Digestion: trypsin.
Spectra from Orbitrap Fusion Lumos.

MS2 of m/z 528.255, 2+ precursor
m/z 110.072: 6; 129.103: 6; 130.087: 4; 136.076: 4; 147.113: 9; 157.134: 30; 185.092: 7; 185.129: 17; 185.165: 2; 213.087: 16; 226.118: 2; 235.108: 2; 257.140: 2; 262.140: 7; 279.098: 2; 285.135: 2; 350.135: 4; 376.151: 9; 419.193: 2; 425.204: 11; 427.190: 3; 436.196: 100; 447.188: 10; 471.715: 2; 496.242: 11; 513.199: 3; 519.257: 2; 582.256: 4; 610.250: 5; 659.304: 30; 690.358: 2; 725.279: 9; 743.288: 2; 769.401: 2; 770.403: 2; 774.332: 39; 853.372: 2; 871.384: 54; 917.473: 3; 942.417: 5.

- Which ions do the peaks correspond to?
  y1-H2O 129.103
y1-NH3 130.087
imm Y 136.076
y1 147.113
a2 157.134
PD-CO internal 185.092
b2 185.129
PD internal 213.087
YA internal 235.108
y2 262.140
DY internal 279.098
DYA internal 350.135
PDY internal 376.151
y3 425.204
y7-H2O(2+) 427.190
y7(2+) 436.196
APDY internal 447.188
y8(2+) 471.715
y4 496.242
DYAY internal 513.199
precursor-H2O(2+) 519.257
PDYAY internal 610.250
y5 659.304
PDYAYD internal 725.279
y6 774.332
y7-H2O 853.372
y7 871.384
y8 942.417

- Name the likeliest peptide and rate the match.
  LAPDYAYDK
Posterior probability: 99%
Could also be: none

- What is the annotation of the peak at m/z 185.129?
  The ion observed at m/z 185.129 is b2. It represents the first 2 residues (LA), charge 1+.